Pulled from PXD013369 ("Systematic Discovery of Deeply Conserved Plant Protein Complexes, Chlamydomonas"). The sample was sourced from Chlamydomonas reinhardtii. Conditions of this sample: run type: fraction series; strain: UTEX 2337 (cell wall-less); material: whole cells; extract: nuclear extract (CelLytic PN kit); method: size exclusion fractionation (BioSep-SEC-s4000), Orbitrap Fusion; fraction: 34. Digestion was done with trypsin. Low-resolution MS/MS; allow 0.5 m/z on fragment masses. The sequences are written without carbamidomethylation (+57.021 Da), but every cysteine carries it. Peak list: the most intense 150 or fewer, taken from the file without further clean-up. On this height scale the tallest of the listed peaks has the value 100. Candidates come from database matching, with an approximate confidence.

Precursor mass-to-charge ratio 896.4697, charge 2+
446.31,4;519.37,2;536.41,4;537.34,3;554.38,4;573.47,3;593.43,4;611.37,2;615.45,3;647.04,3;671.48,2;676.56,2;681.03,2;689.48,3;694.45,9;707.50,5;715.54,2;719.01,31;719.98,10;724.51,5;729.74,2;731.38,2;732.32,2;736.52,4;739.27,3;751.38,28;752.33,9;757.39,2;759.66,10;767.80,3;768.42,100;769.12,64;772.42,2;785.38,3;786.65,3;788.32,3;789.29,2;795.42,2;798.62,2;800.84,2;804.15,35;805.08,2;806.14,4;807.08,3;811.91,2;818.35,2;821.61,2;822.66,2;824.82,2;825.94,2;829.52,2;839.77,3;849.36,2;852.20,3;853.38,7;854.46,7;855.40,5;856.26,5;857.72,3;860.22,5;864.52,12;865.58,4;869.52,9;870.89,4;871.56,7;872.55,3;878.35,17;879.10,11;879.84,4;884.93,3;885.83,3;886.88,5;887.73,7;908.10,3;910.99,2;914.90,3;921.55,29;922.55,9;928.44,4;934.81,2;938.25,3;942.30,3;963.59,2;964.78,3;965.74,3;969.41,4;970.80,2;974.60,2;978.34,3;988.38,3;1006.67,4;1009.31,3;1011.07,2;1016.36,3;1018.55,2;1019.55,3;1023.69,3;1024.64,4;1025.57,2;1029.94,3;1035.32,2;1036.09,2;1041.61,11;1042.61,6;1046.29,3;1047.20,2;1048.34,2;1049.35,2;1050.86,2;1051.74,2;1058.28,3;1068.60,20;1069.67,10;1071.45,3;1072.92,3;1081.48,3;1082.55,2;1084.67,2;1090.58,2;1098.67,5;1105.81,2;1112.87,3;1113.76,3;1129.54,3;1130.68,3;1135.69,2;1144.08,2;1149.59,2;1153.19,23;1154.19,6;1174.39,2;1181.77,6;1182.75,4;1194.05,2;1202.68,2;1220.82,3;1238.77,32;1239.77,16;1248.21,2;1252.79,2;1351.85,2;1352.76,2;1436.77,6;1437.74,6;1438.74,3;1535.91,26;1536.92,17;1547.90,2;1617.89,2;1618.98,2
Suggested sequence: NAAPSIGLFGLGTM[Oxidation]SIAR (firm, 99%)
Mods: oxidation on M14 | Formula: C78H130N22O24S | Calculated mass: 1790.9349 Da
Ion assignments: 446.31 [y4+], 694.45 [y6+], 751.38 [y7+], 864.52 [y8+], 921.55 [y9+], 1068.60 [y10+], 1238.77 [y12+], 1351.85 [y13+], 1535.91 [y15+], 768.42 [y15++], 804.15 [y16++], 554.38 [b6+], 611.37 [b7+], 724.51 [b8+], 871.56 [b9+], 1041.61 [b11+], 1098.67 [b12+], 1617.89 [b17+], 759.66 [y15-H2O++], 536.41 [b6-H2O+], 707.50 [b8-NH3+], 854.46 [b9-NH3+], 1023.69 [b11-H2O+], 1024.64 [b11-NH3+], 752.33 [y7+ iso1], 855.40 [b9-NH3+ iso1], 865.58 [y8+ iso1], 872.55 [b9+ iso1], 922.55 [y9+ iso1], 1025.57 [b11-NH3+ iso1], 1042.61 [b11+ iso1], 1069.67 [y10+ iso1], 1239.77 [y12+ iso1], 1352.76 [y13+ iso1], 1536.92 [y15+ iso1], 1618.98 [b17+ iso1]